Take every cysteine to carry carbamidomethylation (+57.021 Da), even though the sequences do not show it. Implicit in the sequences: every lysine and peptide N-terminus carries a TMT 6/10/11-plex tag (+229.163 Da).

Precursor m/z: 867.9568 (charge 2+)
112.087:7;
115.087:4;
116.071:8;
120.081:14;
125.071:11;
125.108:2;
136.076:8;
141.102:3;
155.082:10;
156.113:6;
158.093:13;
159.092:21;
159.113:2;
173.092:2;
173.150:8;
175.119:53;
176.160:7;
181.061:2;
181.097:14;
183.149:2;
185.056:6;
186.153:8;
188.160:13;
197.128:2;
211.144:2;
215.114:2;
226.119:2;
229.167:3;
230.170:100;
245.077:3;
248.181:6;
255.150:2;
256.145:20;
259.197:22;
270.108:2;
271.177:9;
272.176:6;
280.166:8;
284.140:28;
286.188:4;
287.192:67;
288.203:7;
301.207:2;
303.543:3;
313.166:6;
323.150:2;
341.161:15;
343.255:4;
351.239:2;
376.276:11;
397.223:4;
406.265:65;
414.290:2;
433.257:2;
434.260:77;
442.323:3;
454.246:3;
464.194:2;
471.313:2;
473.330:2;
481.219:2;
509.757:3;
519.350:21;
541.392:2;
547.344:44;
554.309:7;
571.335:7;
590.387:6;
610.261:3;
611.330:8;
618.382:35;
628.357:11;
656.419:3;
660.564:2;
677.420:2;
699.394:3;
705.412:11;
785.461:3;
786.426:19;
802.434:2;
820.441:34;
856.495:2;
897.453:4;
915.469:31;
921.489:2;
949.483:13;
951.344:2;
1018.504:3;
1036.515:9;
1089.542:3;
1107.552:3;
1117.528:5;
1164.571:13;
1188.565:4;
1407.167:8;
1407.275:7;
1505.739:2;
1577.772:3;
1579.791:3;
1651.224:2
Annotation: 175.119 y1+ +R | 288.203 y2+ +L | 571.335 y4+ +PW | 628.357 y5+ +G | 699.394 y6+ +A | 786.426 y7+ +S | 915.469 y8+ +E | 1117.528 y10+ +SD | 1188.565 y11+ +A | 287.192 b1+ +G | 434.260 b2+ +F | 547.344 b3+ +L | 618.382 b4+ +A | 705.412 b5+ +S | 820.441 b6+ +D | 949.483 b7+ +E | 1036.515 b8+ +S | 1107.552 b9+ +A | 1164.571 b10+ +G | 158.093 y1-NH3+ | 271.177 y2-NH3+ | 554.309 y4-NH3+ | 611.330 y5-NH3+ | 897.453 y8-H2O+ | 802.434 b6-H2O+ | 1018.504 b8-H2O+ | 1089.542 b9-H2O+ | 259.197 a1+ | 406.265 a2+ | 519.350 a3+ | 590.387 a4+ | 677.420 a5+ | 921.489 a7+ | 155.082 internal GP | 226.119 internal AGP | 245.077 internal DE | 256.145 internal PW-CO | 284.140 internal PW | 341.161 internal GPW | 397.223 internal PWL | 454.246 internal GPWL | 112.087 imm. R-NH3 | 120.081 imm. F | 159.092 imm. W | 230.170 whole tag
Peptide call: GFLASDESAGPWLR, almost certain
Modifications: only the fixed ones; Formula: C76[13C]4H120N19[15N]O23; Calculated monoisotopic mass: 1733.8940 Da; Intensity explained: 78%; Backbone bonds with an ion: 12 of 13; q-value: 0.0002

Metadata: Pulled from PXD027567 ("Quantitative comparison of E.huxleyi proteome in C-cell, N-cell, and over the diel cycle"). Sample species: Emiliania huxleyi. The proteins underwent trypsin digestion. Acquisition details: instrument Q Exactive HF, fragmentation HCD.